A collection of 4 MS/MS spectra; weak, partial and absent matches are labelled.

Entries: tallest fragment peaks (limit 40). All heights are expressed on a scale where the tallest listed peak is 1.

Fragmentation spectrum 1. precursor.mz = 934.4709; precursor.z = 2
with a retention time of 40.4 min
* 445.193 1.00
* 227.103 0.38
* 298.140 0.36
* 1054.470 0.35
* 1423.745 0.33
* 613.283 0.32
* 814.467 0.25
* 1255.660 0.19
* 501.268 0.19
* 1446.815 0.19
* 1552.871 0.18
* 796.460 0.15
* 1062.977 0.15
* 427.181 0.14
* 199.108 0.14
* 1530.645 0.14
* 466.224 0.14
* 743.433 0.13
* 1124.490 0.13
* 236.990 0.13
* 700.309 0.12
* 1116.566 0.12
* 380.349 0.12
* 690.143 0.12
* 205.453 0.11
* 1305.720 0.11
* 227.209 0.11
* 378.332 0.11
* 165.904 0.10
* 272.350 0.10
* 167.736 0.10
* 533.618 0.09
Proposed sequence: LSIKEATAPEAGSPAPEAE [fairly confident]
Matched peaks: 199.108 int(PE-28) | 227.103 int(PE) | 298.140 int(APE) | 427.181 y4-18 | 445.193 y4 | 613.283 y6 | 700.309 y7 | 743.433 b7 | 796.460 b8-18 | 814.467 b8 | 1054.470 y11 | 1255.660 b13 | 1423.745 b15

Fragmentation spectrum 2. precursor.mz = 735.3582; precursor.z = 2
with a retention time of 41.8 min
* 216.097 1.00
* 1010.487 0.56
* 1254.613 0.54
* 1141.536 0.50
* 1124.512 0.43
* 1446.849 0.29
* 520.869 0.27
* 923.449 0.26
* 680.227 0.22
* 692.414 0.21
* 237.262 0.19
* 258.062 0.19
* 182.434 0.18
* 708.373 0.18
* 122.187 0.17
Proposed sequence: SQLMSSQAYLEGR [fairly confident]
Matched peaks: 216.097 b2 | 708.373 y6 | 923.449 y8 | 1010.487 y9 | 1124.512 y10-17 | 1141.536 y10 | 1254.613 y11

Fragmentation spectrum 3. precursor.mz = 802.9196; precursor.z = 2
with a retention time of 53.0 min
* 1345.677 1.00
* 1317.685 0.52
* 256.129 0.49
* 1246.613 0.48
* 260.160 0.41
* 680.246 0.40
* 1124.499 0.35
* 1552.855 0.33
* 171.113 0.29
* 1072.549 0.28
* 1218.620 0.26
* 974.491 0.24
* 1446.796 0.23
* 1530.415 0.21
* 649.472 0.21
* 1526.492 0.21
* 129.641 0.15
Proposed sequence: SSVLMITREDGGVIGA [fairly confident]
Matched peaks: 171.113 int(IG) | 256.129 b3-18 | 260.160 y3 | 974.491 y10 | 1218.620 y12 | 1246.613 b12 | 1317.685 a13 | 1345.677 b13

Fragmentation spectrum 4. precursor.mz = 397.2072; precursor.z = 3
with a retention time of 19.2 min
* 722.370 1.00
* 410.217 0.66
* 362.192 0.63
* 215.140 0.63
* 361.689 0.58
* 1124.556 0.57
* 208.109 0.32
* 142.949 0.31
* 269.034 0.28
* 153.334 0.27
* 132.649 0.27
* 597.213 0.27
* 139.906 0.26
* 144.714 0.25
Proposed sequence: IEQPPGQHGAR [tentative]
Matched peaks: 215.140 a2 | 361.689 y7^2 | 410.217 y8^2 | 722.370 y7

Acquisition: The proteins underwent trypsin digestion. Instrument used: Orbitrap Fusion. Fragmentation used: HCD.